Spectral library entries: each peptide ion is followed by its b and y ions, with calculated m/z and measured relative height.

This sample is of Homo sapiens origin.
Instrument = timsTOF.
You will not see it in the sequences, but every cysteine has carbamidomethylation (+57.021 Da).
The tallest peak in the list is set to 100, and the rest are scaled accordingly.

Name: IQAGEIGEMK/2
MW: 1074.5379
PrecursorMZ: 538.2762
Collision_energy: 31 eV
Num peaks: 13
242.150 21 b2
278.153 11 y2
313.187 12 b3
370.208 18 b4
407.196 14 y3
464.217 15 y4
499.251 6 b5
577.301 41 y5
706.344 17 y6
763.365 66 y7
798.399 6 b8
834.403 100 y8
962.461 17 y9

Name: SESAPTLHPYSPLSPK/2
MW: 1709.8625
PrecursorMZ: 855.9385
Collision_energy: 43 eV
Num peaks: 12
331.198 85 y3
541.334 74 y5
573.251 29 b6
628.366 32 y6
686.336 70 b7
823.394 100 b8
888.483 71 y8
1025.542 45 y9
1170.543 52 b11
1267.595 93 b12
1336.726 26 y12
1407.763 29 y13

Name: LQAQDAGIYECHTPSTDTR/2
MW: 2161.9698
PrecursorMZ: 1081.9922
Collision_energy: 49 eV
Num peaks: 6
242.150 68 b2
313.187 10 b3
441.246 100 b4
556.273 61 b5
676.326 65 y6
1074.463 70 y9

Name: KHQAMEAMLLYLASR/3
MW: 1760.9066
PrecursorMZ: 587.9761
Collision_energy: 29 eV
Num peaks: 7
333.188 59 y3
446.272 100 y4
609.336 62 y5
722.420 28 y6
796.377 42 b7
835.504 35 y7
927.418 67 b8

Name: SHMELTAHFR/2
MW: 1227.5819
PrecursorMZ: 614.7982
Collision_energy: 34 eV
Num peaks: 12
322.187 16 y2
356.139 28 b3
459.246 34 y3
485.181 51 b4
530.283 41 y4
598.265 33 b5
631.331 21 y5
744.415 16 y6
770.350 12 b7
873.458 22 y7
907.409 15 b8
1004.498 100 y8

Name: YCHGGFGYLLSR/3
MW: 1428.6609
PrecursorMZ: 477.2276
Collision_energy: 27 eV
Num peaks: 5
375.235 100 y3
488.319 97 y4
708.404 59 y6
779.293 92 b7
942.356 61 b8

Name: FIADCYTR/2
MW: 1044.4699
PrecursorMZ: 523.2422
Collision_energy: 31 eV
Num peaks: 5
439.230 100 y3
599.261 100 y4
714.288 68 y5
785.325 91 y6
898.409 43 y7

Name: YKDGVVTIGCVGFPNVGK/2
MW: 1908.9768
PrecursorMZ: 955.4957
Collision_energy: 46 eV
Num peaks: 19
292.166 52 b2
464.214 35 b4
514.298 100 y5
563.282 67 b5
661.367 68 y6
662.351 46 b6
718.388 47 y7
763.398 96 b7
817.457 31 y8
876.483 30 b8
1034.509 15 y10
1093.535 8 b10
1147.593 39 y11
1192.603 6 b11
1248.641 42 y12
1249.625 30 b12
1347.709 33 y13
1396.693 57 b13
1618.826 27 y16

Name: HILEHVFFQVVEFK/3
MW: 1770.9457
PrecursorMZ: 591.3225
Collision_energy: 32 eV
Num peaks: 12
364.234 41 b3
423.224 36 y3
522.292 57 y4
576.303 90 b9++
621.361 68 y5
625.838 100 b10++
630.336 42 b5
729.404 70 b6
749.419 27 y6
896.488 31 y7
1043.556 67 y8
1279.683 14 y10

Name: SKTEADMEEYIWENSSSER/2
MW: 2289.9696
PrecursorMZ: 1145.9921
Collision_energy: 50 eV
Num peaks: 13
446.225 100 b4
478.226 66 y4
565.258 24 y5
632.289 55 b6
679.301 80 y6
763.329 29 b7
808.343 74 y7
994.422 91 y8
1021.414 47 b9
1107.506 74 y9
1184.478 66 b10
1270.570 66 y10
1297.562 49 b11